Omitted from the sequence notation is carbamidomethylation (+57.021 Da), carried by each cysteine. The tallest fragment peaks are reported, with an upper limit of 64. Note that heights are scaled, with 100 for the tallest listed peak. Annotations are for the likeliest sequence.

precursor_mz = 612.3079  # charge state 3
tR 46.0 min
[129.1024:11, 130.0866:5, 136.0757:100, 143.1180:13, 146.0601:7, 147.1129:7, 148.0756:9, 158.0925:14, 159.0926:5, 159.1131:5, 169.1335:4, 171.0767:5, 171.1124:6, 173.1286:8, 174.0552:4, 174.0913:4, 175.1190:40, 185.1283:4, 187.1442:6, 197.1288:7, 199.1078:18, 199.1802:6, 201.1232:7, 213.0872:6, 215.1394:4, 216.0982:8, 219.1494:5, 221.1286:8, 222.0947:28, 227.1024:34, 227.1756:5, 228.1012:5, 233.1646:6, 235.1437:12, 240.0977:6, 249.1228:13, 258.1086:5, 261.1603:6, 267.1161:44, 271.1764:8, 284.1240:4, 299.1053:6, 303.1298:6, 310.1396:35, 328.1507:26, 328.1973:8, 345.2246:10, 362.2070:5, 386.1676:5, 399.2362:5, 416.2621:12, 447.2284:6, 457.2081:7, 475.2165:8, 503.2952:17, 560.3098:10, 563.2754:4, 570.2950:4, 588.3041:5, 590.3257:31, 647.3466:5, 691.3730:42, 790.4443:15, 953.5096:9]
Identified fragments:
| m/z | ion |
|---|---|
| 175.1190 | y1 |
| 345.2246 | y3 |
| 416.2621 | y4 |
| 503.2952 | y5 |
| 590.3257 | y6 |
| 691.3730 | y7 |
| 790.4443 | y8 |
| 953.5096 | y9 |
| 158.0925 | y1-NH3 |
| 271.1764 | y2-NH3 |
| 328.1973 | y3-NH3 |
| 399.2362 | y4-NH3 |
| 267.1161 | a2 |
| 143.1180 | internal GI-CO |
| 171.1124 | internal GI |
| 173.1286 | internal VT-CO |
| 199.1078 | internal PE-CO |
| 201.1232 | internal VT |
| 216.0982 | internal SAG |
| 221.1286 | internal TF-CO |
| 227.1024 | internal PE |
| 233.1646 | internal FL-CO |
| 249.1228 | internal TF |
| 261.1603 | internal FL |
| 303.1298 | internal SSAG |
| 310.1396 | internal PET-H2O |
| 328.1507 | internal PET |
| 362.2070 | internal TFL |
| 475.2165 | internal PETF |
| 588.3041 | internal PETFL |
| 136.0757 | imm Y |
Candidate sequences:
#1 MYPETFLYVTSSAGIR (confidence 0.99)
Monoisotopic mass: 1833.8971 Da
Precursor mass error: +2.6 ppm
Share of listed intensity explained: 72%
Bond coverage: 8 of 15
Protein: Dipeptidase 1 (DPEP1, P16444)
Organism: Homo sapiens
Order not shown by the fragments: M1-L7, G14-I15

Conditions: Taxon: Homo sapiens. Conditions of this sample: material: urinary exosomes. The protease used was trypsin. Fragmentation technique: HCD.